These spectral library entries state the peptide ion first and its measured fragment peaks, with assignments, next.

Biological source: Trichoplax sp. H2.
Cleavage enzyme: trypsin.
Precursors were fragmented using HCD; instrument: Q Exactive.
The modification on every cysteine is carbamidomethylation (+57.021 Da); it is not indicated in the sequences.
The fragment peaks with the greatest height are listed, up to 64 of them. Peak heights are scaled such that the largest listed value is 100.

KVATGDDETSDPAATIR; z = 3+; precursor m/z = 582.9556
129.102;42
130.086;2
136.075;3
138.055;6
141.102;12 = b3-H2O++
147.112;4
155.117;6
166.086;12
169.097;10 = internal PA
171.076;5
171.113;2 = internal VA
173.092;2 = internal AT
175.119;13 = y1+
185.091;5 = internal DP-CO
200.139;2
203.066;4 = internal SD
213.086;4 = internal DP
219.079;2
228.170;4 = b2+
229.093;4
234.144;2
245.077;4 = internal DE
247.109;4
284.122;2 = internal DPA
286.102;5
288.202;2 = y2+
299.206;7 = b3+
314.692;57 = y6++
342.179;2
382.244;2 = b4-H2O+
389.129;4 = internal TGDD
389.250;11 = y3+
400.255;4 = b4+
450.207;2 = b9-H2O++
452.228;4
459.213;5 = b9++
460.166;2
460.286;31 = y4+
500.156;3
518.172;2
531.324;25 = y5+
572.302;5 = b6+
589.207;2
610.274;2
610.366;2 = y6-H2O+
628.376;100 = y6+
629.282;2
669.322;3 = b7-H2O+
687.329;11 = b7+
713.847;4
743.406;11 = y7+
761.374;2
788.372;2 = a8+
798.362;2 = b8-H2O+
816.375;15 = b8+
824.417;2
830.432;10 = y8+
899.413;3 = b9-H2O+
917.416;3 = b9+
919.474;9
947.437;7
967.304;4
1101.477;2 = b11-H2O+
1119.478;8 = b11+
Match confidence: high, 99%

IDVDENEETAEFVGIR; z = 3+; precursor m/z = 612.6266
86.097;100 = Imm-L/I
96.759;26
102.055;45 = Imm-E
120.081;72 = Imm-F
129.102;26
143.118;12
147.113;12
157.540;7
173.091;14 = internal TA
175.119;37 = y1+
183.113;7
186.123;34
187.108;9
187.144;26
200.892;6
201.122;7 = a2+
205.508;7
215.138;8
216.096;9
219.148;12
229.118;28 = b2+
260.197;6
277.116;6 = internal EF
345.149;7
345.224;40 = y3+
355.070;12
356.070;14
356.793;8
357.069;31
358.067;7
402.614;7
410.383;6
412.137;7
444.291;14 = y4+
506.253;15
591.358;34 = y5+
641.448;8
720.401;32 = y6+
721.413;9
791.438;26 = y7+
815.341;8 = b7+
892.494;8 = y8+
905.438;10
1011.487;7
1267.779;7
Match confidence: high, 99%

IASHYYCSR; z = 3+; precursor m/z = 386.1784
84.045;6
84.081;19
86.097;100 = Imm-L/I
96.758;8
101.072;1
102.056;2
104.053;1
110.071;44 = Imm-H
110.079;2
112.087;2 = Imm-R-NH3
120.081;2
129.102;24
130.086;9
133.758;1
136.076;8 = Imm-Y
143.118;5
147.113;6
155.118;2
157.133;8 = a2+
158.092;1 = y1-NH3+
159.077;1 = internal AS
159.091;2
164.212;1
166.061;1
171.113;3
173.128;10
174.525;1
175.119;16 = y1+
185.129;2 = b2+
185.164;10
207.087;2 = internal SH-H2O
207.112;1
208.072;2
225.098;14 = internal SH
225.259;1
234.136;1
245.127;1 = y2-NH3+
248.113;1
251.150;2
260.114;6
273.134;6 = internal HY-CO
278.124;2 = internal ASH-H2O
279.625;25
296.135;8 = internal ASH
301.129;2 = internal HY
327.134;2 = internal YY
330.503;1
350.217;1
364.701;2
388.161;2 = internal SHY
421.187;8
422.182;6 = y3+
426.244;2
443.185;15 = y6++
486.701;2 = y7++
492.288;1
500.260;1
500.365;1
522.223;5 = y8++
558.244;8
585.242;17 = y4+
618.733;1
671.332;2
748.308;29 = y5+
Match confidence: high, 99%